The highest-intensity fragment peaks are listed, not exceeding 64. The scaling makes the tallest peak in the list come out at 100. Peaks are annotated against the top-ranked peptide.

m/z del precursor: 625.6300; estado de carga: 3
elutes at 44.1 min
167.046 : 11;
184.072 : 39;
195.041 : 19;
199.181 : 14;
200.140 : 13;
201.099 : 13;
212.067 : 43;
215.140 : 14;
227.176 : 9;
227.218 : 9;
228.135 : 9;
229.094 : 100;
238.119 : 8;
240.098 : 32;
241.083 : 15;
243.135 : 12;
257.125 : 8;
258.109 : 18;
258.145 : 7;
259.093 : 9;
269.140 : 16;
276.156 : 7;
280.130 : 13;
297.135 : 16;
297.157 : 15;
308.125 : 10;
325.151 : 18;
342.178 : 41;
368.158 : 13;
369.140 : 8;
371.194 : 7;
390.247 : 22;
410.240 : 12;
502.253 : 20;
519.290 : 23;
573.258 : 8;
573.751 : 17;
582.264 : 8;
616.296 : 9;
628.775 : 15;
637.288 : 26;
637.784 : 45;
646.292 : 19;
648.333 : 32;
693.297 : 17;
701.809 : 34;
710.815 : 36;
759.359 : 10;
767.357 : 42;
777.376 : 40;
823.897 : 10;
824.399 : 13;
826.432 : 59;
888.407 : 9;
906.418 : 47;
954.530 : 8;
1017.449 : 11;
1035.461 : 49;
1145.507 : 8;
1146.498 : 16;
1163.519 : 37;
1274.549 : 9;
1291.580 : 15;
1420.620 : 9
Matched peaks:
y3 390.247
y4 519.290
y5 648.333
y6 777.376
y7 906.418
y8 1035.461
y9 1163.519
y9(2+) 582.264
y10 1291.580
y10(2+) 646.292
y11 1420.620
y11(2+) 710.815
y12(2+) 767.357
y13(2+) 823.897
b2 229.094
b3 342.178
y6-18 759.359
y7-18 888.407
y8-18 1017.449
y9-18 1145.507
y9-17 1146.498
y9-18(2+) 573.258
y9-17(2+) 573.751
y10-17 1274.549
y10-18(2+) 637.288
y10-17(2+) 637.784
y11-18(2+) 701.809
b2-17 212.067
b3-17 325.151
a2 201.099
internal LL-28 199.181
internal NL-28 200.140
internal LE-28 215.140
internal LL 227.176
internal NL 228.135
internal EQ-18 240.098
internal EE-18 241.083
internal LE 243.135
internal QQ 257.125
internal EQ 258.109
internal EE 259.093
internal LEQ 371.194
y13(2+) iso1 824.399
Best candidate: NNLLEQQEEEEESRK - 0.99
PTMs: none; Elemental formula: C75H123N23O33; Precursor mass error: +1.5 ppm; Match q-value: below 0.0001; Organism: Danio rerio; Observed mass: 1873.868 Da; Order not fixed by the main ion series: S13-K15

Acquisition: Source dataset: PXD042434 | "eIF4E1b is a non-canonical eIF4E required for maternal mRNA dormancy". The analysed material came from Danio rerio. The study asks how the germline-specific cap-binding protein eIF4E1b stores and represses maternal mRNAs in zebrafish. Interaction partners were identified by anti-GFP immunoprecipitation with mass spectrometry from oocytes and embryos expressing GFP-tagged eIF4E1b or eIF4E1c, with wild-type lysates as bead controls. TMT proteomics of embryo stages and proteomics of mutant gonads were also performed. Peptides were produced with trypsin as the protease. Note that fragmentation was by HCD.